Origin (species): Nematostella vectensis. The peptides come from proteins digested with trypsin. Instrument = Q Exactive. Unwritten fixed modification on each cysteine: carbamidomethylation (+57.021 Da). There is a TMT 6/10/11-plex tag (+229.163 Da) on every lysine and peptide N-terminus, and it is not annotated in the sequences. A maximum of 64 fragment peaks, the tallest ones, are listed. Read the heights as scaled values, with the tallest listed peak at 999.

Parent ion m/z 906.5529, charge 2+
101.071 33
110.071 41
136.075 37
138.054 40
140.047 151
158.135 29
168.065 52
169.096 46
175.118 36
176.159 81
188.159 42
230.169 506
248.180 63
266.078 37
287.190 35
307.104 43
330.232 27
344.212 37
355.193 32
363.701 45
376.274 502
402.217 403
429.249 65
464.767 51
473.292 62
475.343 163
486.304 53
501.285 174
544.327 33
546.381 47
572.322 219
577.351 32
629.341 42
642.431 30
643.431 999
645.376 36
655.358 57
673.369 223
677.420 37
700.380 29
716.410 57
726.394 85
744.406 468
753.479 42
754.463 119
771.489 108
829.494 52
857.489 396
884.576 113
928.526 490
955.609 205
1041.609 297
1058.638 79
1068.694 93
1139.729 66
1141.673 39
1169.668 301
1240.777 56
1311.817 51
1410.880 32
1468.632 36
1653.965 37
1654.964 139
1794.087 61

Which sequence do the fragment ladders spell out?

The precursor is at m/z 906.5529, its charge is 2+, and its neutral mass is 1811.091 Da.

Starting from water plus a proton (19.018), the y series reads from the C-terminus:
y1 376.274: +357.256 = K(+229.16)
y2 475.343: +99.069 = V
y3 546.381: +71.038 = A
y4 643.431: +97.050 = P
y5 771.489: +128.058 = Q
y6 884.576: +113.087 = L/I
y7 955.609: +71.033 = A
y8 1068.694: +113.085 = L/I
y9 1139.729: +71.035 = A
y10 1240.777: +101.048 = T
y11 1311.817: +71.040 = A
y12 1410.880: +99.063 = V
MH+ minus the last y ion: 401.22 = possibly D + G, after taking off the terminal +229.16

b series, N-terminal residue first, counted from a proton (1.007):
b1 287.190: +286.183 = G with the terminal +229.16
b2 402.217: +115.027 = D
b3 501.285: +99.068 = V
b4 572.322: +71.037 = A
b5 673.369: +101.047 = T
b6 744.406: +71.037 = A
b7 857.489: +113.083 = L/I
b8 928.526: +71.037 = A
b9 1041.609: +113.083 = L/I
b10 1169.668: +128.059 = Q

This spectrum was matched to GDVATAIALQPAVK, which has a computed mass of 1811.092 Da. The ladders do not distinguish L from I.

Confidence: 99%
Peak annotations:
m/z 376.274: y1
m/z 475.343: y2
m/z 546.381: y3
m/z 643.431: y4
m/z 771.489: y5
m/z 884.576: y6
m/z 955.609: y7
m/z 1068.694: y8
m/z 1139.729: y9
m/z 1240.777: y10
m/z 1311.817: y11
m/z 1410.880: y12
m/z 287.190: b1
m/z 402.217: b2
m/z 501.285: b3
m/z 572.322: b4
m/z 673.369: b5
m/z 744.406: b6
m/z 857.489: b7
m/z 928.526: b8
m/z 1041.609: b9
m/z 1169.668: b10
m/z 754.463: y5-NH3
m/z 655.358: b5-H2O
m/z 726.394: b6-H2O
m/z 473.292: a3
m/z 544.327: a4
m/z 645.376: a5
m/z 716.410: a6
m/z 829.494: a7
m/z 1141.673: a10
m/z 169.096: internal PA
m/z 101.071: Imm-Q
m/z 230.169: cleaved tag